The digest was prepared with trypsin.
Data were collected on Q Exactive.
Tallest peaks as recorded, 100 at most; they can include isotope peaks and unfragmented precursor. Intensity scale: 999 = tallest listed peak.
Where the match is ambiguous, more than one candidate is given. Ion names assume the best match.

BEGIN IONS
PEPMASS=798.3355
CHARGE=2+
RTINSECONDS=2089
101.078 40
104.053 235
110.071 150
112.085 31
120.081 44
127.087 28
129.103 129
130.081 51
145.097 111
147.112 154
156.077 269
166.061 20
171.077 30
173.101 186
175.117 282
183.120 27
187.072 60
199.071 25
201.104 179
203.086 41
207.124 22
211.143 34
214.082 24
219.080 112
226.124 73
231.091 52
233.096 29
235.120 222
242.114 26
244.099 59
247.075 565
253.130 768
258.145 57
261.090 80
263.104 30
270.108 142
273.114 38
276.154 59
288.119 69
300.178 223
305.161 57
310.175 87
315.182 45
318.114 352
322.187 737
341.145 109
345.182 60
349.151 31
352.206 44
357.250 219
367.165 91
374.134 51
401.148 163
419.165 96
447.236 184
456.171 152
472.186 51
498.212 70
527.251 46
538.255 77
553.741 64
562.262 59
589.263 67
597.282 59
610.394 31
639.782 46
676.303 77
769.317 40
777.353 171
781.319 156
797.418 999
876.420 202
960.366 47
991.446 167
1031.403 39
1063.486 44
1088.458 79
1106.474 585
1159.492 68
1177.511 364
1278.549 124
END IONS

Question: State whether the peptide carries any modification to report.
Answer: Yes, the peptide carries deamidation on N6.

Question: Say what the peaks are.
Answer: 147.112 y1; 310.175 y2; 447.236 y3; 562.262 y4; 676.303 y5; 777.353 y6; 876.420 y7; 991.446 y8; 1106.474 y9; 553.741 y9++; 1177.511 y10; 589.263 y10++; 1278.549 y11; 639.782 y11++; 247.075 b2; 318.114 b3; 129.103 y1-H2O; 1088.458 y9-H2O; 1159.492 y10-H2O; 401.148 b4-H2O; 472.186 b5-H2O; 219.080 a2; 187.072 internal-DA; 270.108 internal-DAT-H2O; 288.119 internal-DAT; 104.053 imm(M); 110.071 imm(H)

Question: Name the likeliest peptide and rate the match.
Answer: MDATAN(deam)DVTNDHYK, firm, 99%